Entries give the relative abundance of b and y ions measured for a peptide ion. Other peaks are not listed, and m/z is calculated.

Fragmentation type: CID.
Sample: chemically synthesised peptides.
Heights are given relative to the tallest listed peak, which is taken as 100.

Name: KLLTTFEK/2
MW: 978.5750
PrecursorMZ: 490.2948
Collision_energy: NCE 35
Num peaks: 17
147.11 2 y1+
242.19 5 b2+
276.16 2 y2+
352.72 1 b6++
355.27 4 b3+
369.71 1 y6++
417.24 1 b7++
423.22 3 y3+
426.25 1 y7++
456.32 2 b4+
524.27 5 y4+
557.37 1 b5+
625.32 24 y5+
704.43 3 b6+
738.40 86 y6+
833.48 22 b7+
851.49 100 y7+

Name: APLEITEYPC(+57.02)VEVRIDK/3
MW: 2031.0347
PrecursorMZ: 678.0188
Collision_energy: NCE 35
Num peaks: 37
262.14 1 y2+
266.17 1 y4++
282.18 3 b3+
315.70 2 y5++
375.22 1 y3+
380.22 1 y6++
411.22 12 b4+
429.76 1 y7++
509.77 1 y8++
524.31 10 b5+
531.32 3 y4+
558.30 19 y9++
625.36 3 b6+
630.39 4 y5+
639.83 28 y10++
704.35 19 y11++
754.87 100 y12++
759.44 6 y6+
811.42 94 y13++
829.42 4 b14++
858.50 5 y7+
875.94 77 y14++
885.96 1 b15++
917.46 8 b8+
932.48 88 y15++
943.47 11 b16++
981.01 5 y16++
1014.51 1 b9+
1018.53 2 y8+
1115.59 8 y9+
1174.54 1 b10+
1273.61 1 b11+
1278.65 1 y10+
1402.66 1 b12+
1407.69 1 y11+
1501.72 1 b13+
1508.74 1 y12+

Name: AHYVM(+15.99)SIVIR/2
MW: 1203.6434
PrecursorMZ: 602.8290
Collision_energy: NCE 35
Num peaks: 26
175.12 2 y1+
209.10 38 b2+
288.20 4 y2+
294.20 1 y5++
309.64 1 b5++
353.15 1 b6++
367.72 1 y6++
372.17 37 b3+
387.27 8 y3+
417.25 1 y7++
459.23 1 b8++
471.24 10 b4+
498.78 1 y8++
500.36 3 y4+
515.77 1 b9++
567.31 17 y9++
587.39 10 y5+
618.27 5 b5+
705.30 1 b6+
734.42 20 y6+
818.39 5 b7+
833.49 46 y7+
917.45 7 b8+
996.55 100 y8+
1030.54 7 b9+
1133.61 1 y9+

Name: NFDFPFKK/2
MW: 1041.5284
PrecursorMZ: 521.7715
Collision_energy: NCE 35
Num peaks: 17
147.11 1 y1+
260.17 3 y4++
262.12 40 b2+
275.21 6 y2+
333.70 6 y5++
377.15 30 b3+
391.22 6 y6++
422.28 8 y3+
448.72 7 b7++
464.75 42 y7++
524.21 1 b4+
621.27 2 b5+
666.40 62 y5+
768.34 5 b6+
781.42 100 y6+
896.43 7 b7+
928.49 5 y7+

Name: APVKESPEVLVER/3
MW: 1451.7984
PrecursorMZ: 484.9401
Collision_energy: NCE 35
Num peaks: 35
169.10 3 b2+
175.12 6 y1+
202.12 1 y3++
258.66 15 y4++
263.16 1 b5++
268.17 3 b3+
304.16 17 y2+
306.67 1 b6++
308.19 16 y5++
355.20 6 b7++
372.72 2 y6++
396.26 5 b4+
403.23 100 y3+
419.72 37 b8++
421.24 11 y7++
464.76 6 y8++
469.25 92 b9++
516.31 90 y4+
525.80 65 b10++
529.28 1 y9++
575.33 10 b11++
593.33 4 y10++
612.34 11 b6+
615.38 27 y5+
639.85 8 b12++
642.86 24 y11++
691.39 5 y12++
709.39 1 b7+
744.43 3 y6+
838.43 25 b8+
841.48 1 y7+
937.50 16 b9+
1050.58 1 b10+
1057.55 1 y9+
1149.65 1 b11+

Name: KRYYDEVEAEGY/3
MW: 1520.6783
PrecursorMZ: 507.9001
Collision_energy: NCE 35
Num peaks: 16
182.08 12 y1+
239.10 18 y2+
363.68 1 b5++
368.15 2 y3+
439.18 1 y4+
477.74 3 b7++
542.26 6 b8++
568.22 1 y5+
577.78 17 b9++
642.30 58 b10++
667.29 1 y6+
670.81 100 b11++
697.30 1 y11++
726.36 1 b5+
796.34 1 y7+
855.40 1 b6+

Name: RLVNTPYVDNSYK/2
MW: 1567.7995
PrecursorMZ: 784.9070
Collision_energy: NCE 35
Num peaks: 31
270.19 1 b2+
310.18 11 y2+
341.21 3 b6++
363.18 1 y6++
369.26 4 b3+
397.21 8 y3+
422.74 1 b7++
472.27 1 b8++
483.30 7 b4+
493.23 5 y8++
511.25 49 y4+
529.79 1 b9++
584.35 28 b5+
586.81 1 b10++
626.28 22 y5+
630.32 13 b11++
681.40 2 b6+
711.85 2 b12++
725.35 10 y6+
844.47 22 b7+
888.41 2 y7+
943.54 45 b8+
985.46 23 y8+
1058.56 100 b9+
1086.51 5 y9+
1172.61 16 b10+
1200.55 4 y10+
1259.64 26 b11+
1299.62 3 y11+
1412.71 5 y12+
1422.70 25 b12+

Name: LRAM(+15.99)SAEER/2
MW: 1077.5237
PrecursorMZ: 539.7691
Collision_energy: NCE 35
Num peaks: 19
175.12 18 y1+
270.19 7 b2+
288.15 1 b5++
296.14 1 y5++
304.16 97 y2+
323.67 3 b6++
341.23 2 b3+
388.19 3 b7++
405.18 2 y7++
433.20 3 y3+
488.26 6 b4+
504.24 8 y4+
575.30 2 b5+
591.27 4 y5+
646.33 4 b6+
775.38 100 b7+
809.35 13 y7+
904.42 24 b8+
965.45 1 y8+

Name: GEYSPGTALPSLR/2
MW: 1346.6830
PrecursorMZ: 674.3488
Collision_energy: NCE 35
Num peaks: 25
288.20 1 y2+
350.13 5 b3+
375.24 2 y3+
379.23 1 y7++
437.17 26 b4+
456.27 26 y9++
472.29 68 y4+
499.79 16 y10++
534.22 2 b5+
581.32 19 y11++
585.37 23 y5+
591.24 3 b6+
645.84 1 y12++
656.41 32 y6+
692.29 4 b7+
757.46 5 y7+
763.33 12 b8+
814.48 7 y8+
876.41 43 b9+
911.53 100 y9+
973.46 1 b10+
998.56 12 y10+
1060.49 1 b11+
1161.63 2 y11+
1173.58 6 b12+

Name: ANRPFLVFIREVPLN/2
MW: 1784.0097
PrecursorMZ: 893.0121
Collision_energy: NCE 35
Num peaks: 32
342.19 45 b3+
343.20 26 y3+
439.24 2 b4+
442.27 2 y4+
473.27 4 b8++
494.28 1 y8++
571.31 6 y5+
586.31 11 b5+
600.36 7 y10++
607.86 36 b10++
672.38 84 b11++
673.90 7 y11++
699.39 16 b6+
721.92 82 b12++
727.41 11 y6+
770.44 26 b13++
798.46 35 b7+
800.47 37 y13++
826.99 89 b14++
840.49 29 y7+
857.49 18 y14++
945.53 14 b8+
987.56 21 y8+
1058.61 21 b9+
1086.63 15 y9+
1199.71 11 y10+
1214.72 5 b10+
1343.76 1 b11+
1346.78 2 y11+
1442.83 4 b12+
1443.84 100 y12+
1539.88 1 b13+

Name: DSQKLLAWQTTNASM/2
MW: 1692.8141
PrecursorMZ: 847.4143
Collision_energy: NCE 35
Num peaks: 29
237.09 1 y2+
308.13 1 y3+
422.17 3 y4+
459.22 4 b4+
523.22 6 y5+
572.30 12 b5+
586.31 6 b10++
624.27 22 y6+
682.36 25 y12++
685.39 68 b6+
693.85 3 b12++
729.37 44 b13++
746.38 16 y13++
752.32 86 y7+
756.43 87 b7+
772.89 37 b14++
938.40 69 y8+
942.50 100 b8+
1009.44 57 y9+
1070.56 34 b9+
1122.52 12 y10+
1171.61 11 b10+
1235.61 5 y11+
1272.66 9 b11+
1363.70 3 y12+
1386.70 5 b12+
1457.74 5 b13+
1491.76 1 y13+
1544.77 1 b14+

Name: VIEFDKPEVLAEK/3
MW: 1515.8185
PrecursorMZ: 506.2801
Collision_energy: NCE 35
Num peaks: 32
147.11 1 y1+
213.16 100 b2+
230.64 1 y4++
276.16 1 y2+
280.18 1 y5++
342.20 21 b3+
347.19 3 y3+
366.70 1 b6++
393.22 10 y7++
415.23 1 b7++
457.27 9 y8++
460.28 4 y4+
479.75 2 b8++
489.27 5 b4+
514.78 15 y9++
529.28 1 b9++
559.34 5 y5+
585.82 1 b10++
588.32 93 y10++
604.30 3 b5+
685.86 1 b12++
688.39 2 y6+
709.38 81 y12++
732.39 2 b6+
785.44 9 y7+
829.45 1 b7+
913.54 1 y8+
958.49 1 b8+
1028.56 1 y9+
1057.56 1 b9+
1170.64 1 b10+
1241.68 1 b11+